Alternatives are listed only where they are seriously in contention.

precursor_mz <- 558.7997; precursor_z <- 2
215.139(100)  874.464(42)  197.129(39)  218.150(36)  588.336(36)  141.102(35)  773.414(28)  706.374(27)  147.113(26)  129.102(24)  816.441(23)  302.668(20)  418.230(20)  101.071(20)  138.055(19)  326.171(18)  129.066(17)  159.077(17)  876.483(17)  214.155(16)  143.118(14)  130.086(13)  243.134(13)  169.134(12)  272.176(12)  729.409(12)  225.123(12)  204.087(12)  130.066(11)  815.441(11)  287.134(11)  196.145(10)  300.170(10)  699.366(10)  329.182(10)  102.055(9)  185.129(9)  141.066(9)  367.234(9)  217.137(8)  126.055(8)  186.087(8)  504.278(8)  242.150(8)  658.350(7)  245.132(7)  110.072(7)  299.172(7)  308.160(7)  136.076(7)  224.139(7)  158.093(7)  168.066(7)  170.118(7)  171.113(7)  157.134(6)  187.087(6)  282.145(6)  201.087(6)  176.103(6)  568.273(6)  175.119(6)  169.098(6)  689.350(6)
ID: EITGQGLAEAK
Confidence: 99%
Runners-up: none close
Modifications: none
Elemental formula: C47H81N13O18
Monoisotopic mass: 1115.5823 Da
Error: +2.3 ppm
Cleavages seen: 6 of 10
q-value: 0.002
Order not shown by the fragments: E1-I2, G4-Q5, G6-L7, A8-E9
What each peak is: 147.11 = y1, 218.15 = y2, 418.23 = y4, 588.34 = y6, 773.41 = y8, 874.46 = y9, 243.13 = b2, 699.37 = b7, 129.10 = y1-H2O, 130.09 = y1-NH3, 329.18 = y3-H2O, 225.12 = b2-H2O, 326.17 = b3-H2O, 568.27 = b6-H2O, 102.06 = a1, 215.14 = a2, 242.15 = internal GLA, 287.13 = internal TGQ, 299.17 = internal QGL, 101.07 = imm. Q

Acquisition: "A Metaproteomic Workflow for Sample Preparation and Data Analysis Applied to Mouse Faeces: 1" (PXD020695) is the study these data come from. Recorded for this sample: organism: mouse gut metagenome; material: faeces. The proteins were cleaved with trypsin. The fragmentation method was HCD, and the measurements were made on Q Exactive HF.